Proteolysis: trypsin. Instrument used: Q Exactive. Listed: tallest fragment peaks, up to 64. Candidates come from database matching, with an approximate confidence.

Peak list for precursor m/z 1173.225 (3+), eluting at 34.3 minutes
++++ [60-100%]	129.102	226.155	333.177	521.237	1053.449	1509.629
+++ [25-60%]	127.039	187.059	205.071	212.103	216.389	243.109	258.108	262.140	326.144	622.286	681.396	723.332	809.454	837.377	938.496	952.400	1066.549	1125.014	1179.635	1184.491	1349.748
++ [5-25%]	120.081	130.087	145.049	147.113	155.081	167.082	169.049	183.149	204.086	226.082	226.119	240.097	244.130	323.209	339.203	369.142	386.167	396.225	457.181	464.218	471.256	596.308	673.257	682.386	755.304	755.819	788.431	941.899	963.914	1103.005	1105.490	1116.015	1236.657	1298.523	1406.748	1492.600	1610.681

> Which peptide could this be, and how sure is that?
PKSTGPLQEQLGLGTANQSTPNNMTDNTTGMADK (confidence 98%)

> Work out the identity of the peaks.
1509.629 -> y14, 129.102 -> y1-H2O, 521.237 -> y5, 1053.449 -> y10, 226.155 -> b2, 333.177 -> y3, 837.377 -> y8, 622.286 -> y6, 212.103 -> int PN, 326.144 -> int PNN, 1179.635 -> b11, 681.396 -> b7, 262.140 -> y2, 952.400 -> y9, 1066.549 -> b10, 723.332 -> y7, 809.454 -> b8, 243.109 -> int NQ, 938.496 -> b9, 1184.491 -> y11, 1349.748 -> b13, 258.108 -> int QE, 147.113 -> y1, 1492.600 -> y14-NH3, 1298.523 -> y12, 464.218 -> y4, 673.257 -> int PNNMTD, 1236.657 -> b12, 471.256 -> b5, 339.203 -> int PLQ, 130.087 -> y1-NH3, 240.097 -> int QE-H2O, 386.167 -> int QEQ, 1610.681 -> y15, 155.081 -> int GP, 244.130 -> y2-H2O, 596.308 -> int PLQEQ, 396.225 -> b4-H2O, 1406.748 -> b14

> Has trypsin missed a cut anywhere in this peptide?
1 skipped, after K2.